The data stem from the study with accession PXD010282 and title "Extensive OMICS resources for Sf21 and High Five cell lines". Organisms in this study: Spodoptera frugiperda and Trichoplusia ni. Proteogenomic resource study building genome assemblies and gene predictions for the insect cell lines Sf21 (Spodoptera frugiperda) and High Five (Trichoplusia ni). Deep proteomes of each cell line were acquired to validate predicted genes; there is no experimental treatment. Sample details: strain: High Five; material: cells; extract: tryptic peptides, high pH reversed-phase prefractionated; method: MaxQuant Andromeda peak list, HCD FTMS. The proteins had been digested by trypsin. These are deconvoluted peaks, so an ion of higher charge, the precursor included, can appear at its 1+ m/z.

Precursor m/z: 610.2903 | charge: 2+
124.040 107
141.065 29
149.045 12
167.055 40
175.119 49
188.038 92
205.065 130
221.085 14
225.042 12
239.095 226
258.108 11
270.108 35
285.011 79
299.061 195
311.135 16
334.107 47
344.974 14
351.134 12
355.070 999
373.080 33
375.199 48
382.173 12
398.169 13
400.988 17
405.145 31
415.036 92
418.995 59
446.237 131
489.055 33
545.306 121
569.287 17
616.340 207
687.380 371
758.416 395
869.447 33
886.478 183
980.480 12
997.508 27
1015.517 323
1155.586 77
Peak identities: 175.119 = y1, 375.199 = y3, 446.237 = y4, 545.306 = y5, 616.340 = y6, 687.380 = y7, 758.416 = y8, 886.478 = y9, 1015.517 = y10, 205.065 = b2, 334.107 = b3, 869.447 = y9-17, 997.508 = y10-18, 141.065 = b2-64, 270.108 = b3-64, 398.169 = b4-64, 258.108 = internal EQ, 405.145 = internal M[+15.9949]EQ
Putative peptide: GM[+15.9949]EQAAAVAAER
Reliability: 0.99
PTMs: oxidation on M2
Elemental formula: C48H82N16O19S
Monoisotopic mass: 1218.5663 Da
Error: -0.2 ppm
Cleavages seen: 9 of 11